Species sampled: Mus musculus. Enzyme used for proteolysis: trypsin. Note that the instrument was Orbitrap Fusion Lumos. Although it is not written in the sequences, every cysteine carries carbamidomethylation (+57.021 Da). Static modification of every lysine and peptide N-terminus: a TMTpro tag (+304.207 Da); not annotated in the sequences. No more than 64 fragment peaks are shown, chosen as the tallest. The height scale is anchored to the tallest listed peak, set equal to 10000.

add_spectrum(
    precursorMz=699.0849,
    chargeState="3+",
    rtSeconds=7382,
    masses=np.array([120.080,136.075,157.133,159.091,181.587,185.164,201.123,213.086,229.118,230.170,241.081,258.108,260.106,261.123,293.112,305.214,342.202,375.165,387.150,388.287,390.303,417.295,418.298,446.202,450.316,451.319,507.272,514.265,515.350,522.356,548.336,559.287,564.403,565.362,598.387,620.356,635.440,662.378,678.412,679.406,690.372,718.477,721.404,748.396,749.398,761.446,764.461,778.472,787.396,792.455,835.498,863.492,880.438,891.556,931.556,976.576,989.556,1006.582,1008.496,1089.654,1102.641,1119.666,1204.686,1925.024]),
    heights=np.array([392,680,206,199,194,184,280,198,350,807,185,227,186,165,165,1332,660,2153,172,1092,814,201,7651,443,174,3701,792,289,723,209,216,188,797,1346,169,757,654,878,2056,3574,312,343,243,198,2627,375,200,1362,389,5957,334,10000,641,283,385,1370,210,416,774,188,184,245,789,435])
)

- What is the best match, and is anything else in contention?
  IPYNAILDLVNNK (confidence 99%)

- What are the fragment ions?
  * 451.32 = y1
* 565.36 = y2
* 679.41 = y3
* 778.47 = y4
* 891.56 = y5
* 1006.58 = y6
* 1119.67 = y7
* 418.30 = b1
* 515.35 = b2
* 678.41 = b3
* 792.46 = b4
* 863.49 = b5
* 976.58 = b6
* 1089.65 = b7
* 1204.69 = b8
* 548.34 = y2-NH3
* 662.38 = y3-NH3
* 761.45 = y4-NH3
* 989.56 = y6-NH3
* 1102.64 = y7-NH3
* 390.30 = a1
* 764.46 = a4
* 835.50 = a5
* 201.12 = int LD-CO
* 229.12 = int LD
* 261.12 = int PY
* 342.20 = int ILD
* 375.17 = int PYN
* 446.20 = int PYNA
* 559.29 = int PYNAI
* 136.08 = immonium Y
* 305.21 = intact tag

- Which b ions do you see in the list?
  b1, b2, b3, b4, b5, b6, b7 and b8.